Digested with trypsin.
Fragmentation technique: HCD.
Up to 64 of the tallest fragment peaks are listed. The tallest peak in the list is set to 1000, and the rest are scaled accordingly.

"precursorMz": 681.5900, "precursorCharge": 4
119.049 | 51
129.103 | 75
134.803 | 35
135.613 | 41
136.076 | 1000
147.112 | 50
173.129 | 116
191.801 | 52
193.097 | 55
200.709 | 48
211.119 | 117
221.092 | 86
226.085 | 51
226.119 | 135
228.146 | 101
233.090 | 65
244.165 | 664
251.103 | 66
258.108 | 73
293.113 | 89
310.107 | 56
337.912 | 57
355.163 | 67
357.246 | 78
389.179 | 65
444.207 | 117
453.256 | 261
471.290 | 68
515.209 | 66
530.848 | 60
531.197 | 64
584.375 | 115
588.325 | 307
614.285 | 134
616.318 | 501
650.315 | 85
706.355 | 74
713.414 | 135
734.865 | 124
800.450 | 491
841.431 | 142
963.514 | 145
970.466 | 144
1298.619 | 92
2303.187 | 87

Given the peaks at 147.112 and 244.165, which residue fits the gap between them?
The gap is 97.053, which matches proline (P), residue mass 97.053.

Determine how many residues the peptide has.
The peptide is 23 residues long.

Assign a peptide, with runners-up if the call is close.
ARPQYPQEQEAIGYEYSEINIPK (almost certain)

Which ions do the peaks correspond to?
[(129.103, "y1-H2O+"), (136.076, "imm Y"), (147.112, "y1+"), (193.097, "internal GY-CO"), (211.119, "b2-NH3+"), (221.092, "internal GY"), (226.119, "internal PQ"), (228.146, "b2+"), (233.090, "internal YS-H2O"), (244.165, "y2+"), (251.103, "internal YS"), (258.108, "internal QE"), (293.113, "internal YE"), (355.163, "internal PQE"), (357.246, "y3+"), (389.179, "internal PQY"), (444.207, "internal SEIN"), (453.256, "b4+"), (471.290, "y4+"), (515.209, "internal QEQE"), (584.375, "y5+"), (588.325, "a5+"), (614.285, "b10++"), (616.318, "b5+"), (706.355, "b12++"), (713.414, "y6+"), (734.865, "b13++"), (800.450, "y7+"), (841.431, "b7+"), (963.514, "y8+"), (970.466, "b8+"), (1298.619, "b11+")]